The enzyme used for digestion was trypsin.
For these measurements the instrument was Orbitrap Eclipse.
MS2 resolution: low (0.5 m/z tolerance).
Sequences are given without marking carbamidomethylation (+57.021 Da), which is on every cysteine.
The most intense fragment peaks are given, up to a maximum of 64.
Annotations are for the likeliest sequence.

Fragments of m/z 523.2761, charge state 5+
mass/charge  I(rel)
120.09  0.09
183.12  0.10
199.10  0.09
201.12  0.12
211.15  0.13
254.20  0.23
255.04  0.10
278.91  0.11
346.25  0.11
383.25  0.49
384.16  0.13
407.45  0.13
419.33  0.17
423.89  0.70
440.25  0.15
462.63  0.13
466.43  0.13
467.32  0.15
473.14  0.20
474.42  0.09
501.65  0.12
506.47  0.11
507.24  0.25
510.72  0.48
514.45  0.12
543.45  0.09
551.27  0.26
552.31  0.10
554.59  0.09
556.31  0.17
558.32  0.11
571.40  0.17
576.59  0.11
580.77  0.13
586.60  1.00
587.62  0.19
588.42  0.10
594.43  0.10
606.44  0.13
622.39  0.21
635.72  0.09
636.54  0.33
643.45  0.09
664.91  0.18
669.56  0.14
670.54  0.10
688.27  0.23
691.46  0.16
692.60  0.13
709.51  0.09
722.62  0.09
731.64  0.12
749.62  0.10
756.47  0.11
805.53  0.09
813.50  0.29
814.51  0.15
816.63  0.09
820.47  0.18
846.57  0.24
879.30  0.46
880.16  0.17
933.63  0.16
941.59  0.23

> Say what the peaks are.
* 419.33 = y3 +FPR
* 556.31 = y4 +H
* 669.56 = y5 +L
* 756.47 = y6 +S
* 813.50 = y7 +G
* 407.45 = y7^2+
* 941.59 = y8 +Q
* 879.30 = y16^2+
* 586.60 = y16^3+
* 254.20 = b2 +RP
* 383.25 = b3 +E
* 551.27 = b5 +PA
* 622.39 = b6 +A
* 731.64 = b14^2+
* 594.43 = a6
* 120.09 = imm. F
* 384.16 = b3 13C
* 552.31 = b5 13C
* 814.51 = y7 13C

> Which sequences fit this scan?
1. RPEPAASM(+15.99)PPRPASPLQGSLHFPR (near certain, 99%)

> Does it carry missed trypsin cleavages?
No missed cleavages.

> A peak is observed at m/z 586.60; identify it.
m/z 586.60 is due to y16^3+, that is, the last 16 residues (PPRPASPLQGSLHFPR), charge 3+.